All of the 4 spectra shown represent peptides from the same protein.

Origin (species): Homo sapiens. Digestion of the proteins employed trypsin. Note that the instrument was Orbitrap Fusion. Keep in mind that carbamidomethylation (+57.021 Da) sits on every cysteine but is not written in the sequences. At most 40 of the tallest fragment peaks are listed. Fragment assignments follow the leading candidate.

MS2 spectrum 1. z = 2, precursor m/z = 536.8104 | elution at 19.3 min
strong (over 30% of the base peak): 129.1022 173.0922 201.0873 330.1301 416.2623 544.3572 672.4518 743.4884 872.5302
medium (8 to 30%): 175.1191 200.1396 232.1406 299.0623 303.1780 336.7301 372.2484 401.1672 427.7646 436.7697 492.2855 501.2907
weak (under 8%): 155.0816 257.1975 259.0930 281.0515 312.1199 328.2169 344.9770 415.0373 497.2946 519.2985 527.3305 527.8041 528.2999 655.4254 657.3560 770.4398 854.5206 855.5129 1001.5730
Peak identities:
175.1191 → y1
232.1406 → y2
303.1780 → y3
416.2623 → y4
544.3572 → y5
672.4518 → y6
336.7301 → y6 2+
743.4884 → y7
372.2484 → y7 2+
872.5302 → y8
436.7697 → y8 2+
1001.5730 → y9
501.2907 → y9 2+
201.0873 → b2
330.1301 → b3
401.1672 → b4
657.3560 → b6
770.4398 → b7
527.3305 → y5-NH3
655.4254 → y6-NH3
328.2169 → y6-NH3 2+
854.5206 → y8-H2O
855.5129 → y8-NH3
427.7646 → y8-H2O 2+
492.2855 → y9-H2O 2+
312.1199 → b3-H2O
173.0922 → a2
527.8041 → parent-H2O 2+
528.2999 → parent-NH3 2+
200.1396 → int. AK
257.1975 → int. KK
259.0930 → int. EE
Proposed peptides:
#1 AEEAKKLAGR, 0.99

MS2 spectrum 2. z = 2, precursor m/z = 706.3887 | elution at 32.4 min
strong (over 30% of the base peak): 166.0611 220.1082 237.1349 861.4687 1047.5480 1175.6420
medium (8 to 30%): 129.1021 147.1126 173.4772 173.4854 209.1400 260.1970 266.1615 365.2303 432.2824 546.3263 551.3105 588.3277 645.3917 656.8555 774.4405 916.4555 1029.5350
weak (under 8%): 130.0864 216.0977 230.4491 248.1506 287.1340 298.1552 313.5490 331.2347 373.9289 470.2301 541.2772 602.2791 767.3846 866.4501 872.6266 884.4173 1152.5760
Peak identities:
147.1126 → y1
260.1970 → y2
331.2347 → y3
432.2824 → y4
546.3263 → y5
645.3917 → y6
774.4405 → y7
861.4687 → y8
1047.5480 → y9
1175.6420 → y10
588.3277 → y10 2+
656.8555 → y11 2+
237.1349 → b2
365.2303 → b3
551.3105 → b4
767.3846 → b6
866.4501 → b7
541.2772 → b9 2+
1152.5760 → b10
129.1021 → y1-H2O
130.0864 → y1-NH3
1029.5350 → y9-H2O
209.1400 → a2
216.0977 → int. NT
266.1615 → int. HK
287.1340 → int. NTA
Proposed peptides:
#1 VHKWSEVNTAIK, 0.99

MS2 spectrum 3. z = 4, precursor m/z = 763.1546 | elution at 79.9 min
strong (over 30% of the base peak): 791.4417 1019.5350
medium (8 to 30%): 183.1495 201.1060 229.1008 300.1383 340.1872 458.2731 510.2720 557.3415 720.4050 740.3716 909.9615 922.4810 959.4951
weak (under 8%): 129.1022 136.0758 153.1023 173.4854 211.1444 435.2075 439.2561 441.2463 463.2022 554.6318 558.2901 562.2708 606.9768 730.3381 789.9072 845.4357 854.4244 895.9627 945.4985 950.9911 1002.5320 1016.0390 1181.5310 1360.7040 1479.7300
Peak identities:
458.2731 → y4
557.3415 → y5
720.4050 → y6
791.4417 → y7
922.4810 → y8
1019.5350 → y9
510.2720 → y9 2+
558.2901 → b5
730.3381 → b7
1181.5310 → b10
1479.7300 → b13
740.3716 → b13 2+
845.4357 → b15 2+
909.9615 → b16 2+
606.9768 → b16 3+
959.4951 → b17 2+
1016.0390 → b18 2+
441.2463 → y4-NH3
950.9911 → b17-NH3 2+
183.1495 → int. IP-CO
201.1060 → int. PM-CO
211.1444 → int. IP
229.1008 → int. PM
300.1383 → int. PMA
340.1872 → int. PIE
439.2561 → int. PIEV
463.2022 → int. PMAY
562.2708 → int. PMAYV
136.0758 → imm(Y)
Proposed peptides:
#1 DSKNLGDQWHKGIPIEVIPMAYVPVSR, 0.99

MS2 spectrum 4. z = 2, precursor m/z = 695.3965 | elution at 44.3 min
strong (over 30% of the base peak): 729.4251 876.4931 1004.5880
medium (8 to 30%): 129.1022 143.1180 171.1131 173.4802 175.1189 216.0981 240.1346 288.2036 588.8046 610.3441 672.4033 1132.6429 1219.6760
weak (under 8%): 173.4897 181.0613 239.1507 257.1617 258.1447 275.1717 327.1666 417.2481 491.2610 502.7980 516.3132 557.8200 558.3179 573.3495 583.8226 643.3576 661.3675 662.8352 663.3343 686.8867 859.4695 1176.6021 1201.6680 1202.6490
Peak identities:
175.1189 → y1
288.2036 → y2
417.2481 → y3
516.3132 → y4
672.4033 → y6
729.4251 → y7
876.4931 → y8
1004.5880 → y9
502.7980 → y9 2+
1132.6429 → y10
1219.6760 → y11
610.3441 → y11 2+
171.1131 → b2
258.1447 → b3
661.3675 → b6
859.4695 → y8-NH3
557.8200 → y10-H2O 2+
558.3179 → y10-NH3 2+
1201.6680 → y11-H2O
1202.6490 → y11-NH3
240.1346 → b3-H2O
643.3576 → b6-H2O
143.1180 → a2
686.8867 → parent-NH3 2+
216.0981 → int. SQ
257.1617 → int. QK
491.2610 → int. SQKF
Proposed peptides:
#1 AVSQKFGGVVELR, 0.99

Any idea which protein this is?
Ribose-5-phosphate isomerase (RPIA, P49247).

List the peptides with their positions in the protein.
AEEAKKLAGR (78-87), DSKNLGDQWHKGIPIEVIPMAYVPVSR (201-227), AVSQKFGGVVELR (228-240), VHKWSEVNTAIK (265-276).

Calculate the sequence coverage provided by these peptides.
20% of the protein: 62 of 311 residues.